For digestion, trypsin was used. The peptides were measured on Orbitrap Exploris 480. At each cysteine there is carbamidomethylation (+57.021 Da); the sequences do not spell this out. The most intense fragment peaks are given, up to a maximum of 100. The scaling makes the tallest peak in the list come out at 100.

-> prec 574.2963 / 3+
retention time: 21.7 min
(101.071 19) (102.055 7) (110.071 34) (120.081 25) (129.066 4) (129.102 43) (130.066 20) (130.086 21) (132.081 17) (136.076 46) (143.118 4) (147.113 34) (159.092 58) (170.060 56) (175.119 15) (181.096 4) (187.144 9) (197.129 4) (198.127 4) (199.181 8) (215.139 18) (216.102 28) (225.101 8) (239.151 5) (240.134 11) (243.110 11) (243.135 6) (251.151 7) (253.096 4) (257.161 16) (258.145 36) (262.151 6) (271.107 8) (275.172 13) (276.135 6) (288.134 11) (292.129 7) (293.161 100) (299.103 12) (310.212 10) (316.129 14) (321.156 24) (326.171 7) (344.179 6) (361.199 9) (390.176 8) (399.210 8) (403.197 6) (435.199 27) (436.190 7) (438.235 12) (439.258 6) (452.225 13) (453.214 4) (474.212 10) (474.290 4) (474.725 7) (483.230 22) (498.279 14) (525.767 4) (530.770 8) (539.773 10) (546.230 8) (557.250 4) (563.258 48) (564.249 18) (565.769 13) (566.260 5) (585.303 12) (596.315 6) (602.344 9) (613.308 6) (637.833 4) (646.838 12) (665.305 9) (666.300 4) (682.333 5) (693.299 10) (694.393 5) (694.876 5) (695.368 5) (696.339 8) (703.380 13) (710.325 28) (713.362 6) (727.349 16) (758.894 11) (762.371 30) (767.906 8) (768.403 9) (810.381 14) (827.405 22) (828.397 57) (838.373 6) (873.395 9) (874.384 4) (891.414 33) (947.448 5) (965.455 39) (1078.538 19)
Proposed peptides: {"WELTILHTNDVHSR": 0.99}
Modified residues: none
Elemental formula: C76H117N23O23
Calculated mass: 1719.8693 Da
Mass error: -1.3 ppm
Backbone bonds with an ion: 13 of 13
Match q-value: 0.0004
Source protein: 5'-nucleotidase (NT5E, P21589)
Location: 27-40
Taxon: Homo sapiens
Order not shown by the fragments: none
Identified fragments: 159.092 (imm. W), 828.397 (y7), 965.455 (y8), 110.071 (imm. H), 710.325 (y6-NH3), 483.230 (y8^2+), 1078.538 (y9), 727.349 (y6), 175.119 (y1), 810.381 (y7-H2O), 498.279 (y4), 316.129 (b2), 703.380 (y12^2+), 646.838 (y11^2+), 288.134 (a2), 758.894 (y13-H2O^2+), 539.773 (y9^2+), 768.403 (y13^2+ iso1), 767.906 (y13^2+), 530.770 (y9-H2O^2+), 399.210 (y3), 102.055 (imm. E), 326.171 (internal ELT-H2O), 344.179 (internal ELT), 262.151 (y2), 596.315 (y10^2+), 613.308 (y5), 947.448 (y8-H2O), 637.833 (y11-H2O^2+)